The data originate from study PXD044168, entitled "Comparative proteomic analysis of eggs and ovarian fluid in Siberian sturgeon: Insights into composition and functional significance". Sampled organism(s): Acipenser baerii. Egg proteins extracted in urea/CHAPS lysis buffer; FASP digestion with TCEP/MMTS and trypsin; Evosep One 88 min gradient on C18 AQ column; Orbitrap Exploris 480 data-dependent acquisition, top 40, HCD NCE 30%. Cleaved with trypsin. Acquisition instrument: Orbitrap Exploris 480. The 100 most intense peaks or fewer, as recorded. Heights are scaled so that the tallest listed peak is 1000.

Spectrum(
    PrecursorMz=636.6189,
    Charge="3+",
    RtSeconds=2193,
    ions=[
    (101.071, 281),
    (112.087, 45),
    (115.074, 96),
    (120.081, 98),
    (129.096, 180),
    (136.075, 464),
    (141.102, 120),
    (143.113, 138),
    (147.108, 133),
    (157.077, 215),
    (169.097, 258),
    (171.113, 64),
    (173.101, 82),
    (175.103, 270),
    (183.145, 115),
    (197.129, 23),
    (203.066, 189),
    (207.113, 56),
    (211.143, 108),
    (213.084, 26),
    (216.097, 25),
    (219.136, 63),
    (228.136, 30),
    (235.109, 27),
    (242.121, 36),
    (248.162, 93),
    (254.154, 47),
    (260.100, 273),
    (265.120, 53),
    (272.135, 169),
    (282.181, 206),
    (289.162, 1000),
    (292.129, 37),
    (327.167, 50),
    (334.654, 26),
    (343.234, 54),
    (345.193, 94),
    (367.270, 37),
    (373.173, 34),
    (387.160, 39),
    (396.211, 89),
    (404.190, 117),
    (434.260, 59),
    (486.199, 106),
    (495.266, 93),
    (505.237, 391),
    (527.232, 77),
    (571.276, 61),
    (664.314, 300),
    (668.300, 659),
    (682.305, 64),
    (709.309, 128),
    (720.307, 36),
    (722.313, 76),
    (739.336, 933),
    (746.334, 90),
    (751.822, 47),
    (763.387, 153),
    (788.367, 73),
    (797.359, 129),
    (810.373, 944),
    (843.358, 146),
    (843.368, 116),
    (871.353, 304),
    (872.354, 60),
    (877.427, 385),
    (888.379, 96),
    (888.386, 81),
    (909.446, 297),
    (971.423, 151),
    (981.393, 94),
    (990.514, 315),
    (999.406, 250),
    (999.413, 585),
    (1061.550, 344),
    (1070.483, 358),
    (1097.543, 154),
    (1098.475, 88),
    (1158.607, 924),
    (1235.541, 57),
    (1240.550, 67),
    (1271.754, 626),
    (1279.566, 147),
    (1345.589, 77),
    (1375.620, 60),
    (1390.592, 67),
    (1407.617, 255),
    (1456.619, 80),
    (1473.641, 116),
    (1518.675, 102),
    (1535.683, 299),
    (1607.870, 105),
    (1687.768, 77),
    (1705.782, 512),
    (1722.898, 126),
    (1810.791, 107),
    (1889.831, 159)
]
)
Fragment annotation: nothing assigned
Shortlist: unidentified
Observed mass: 1906.835 Da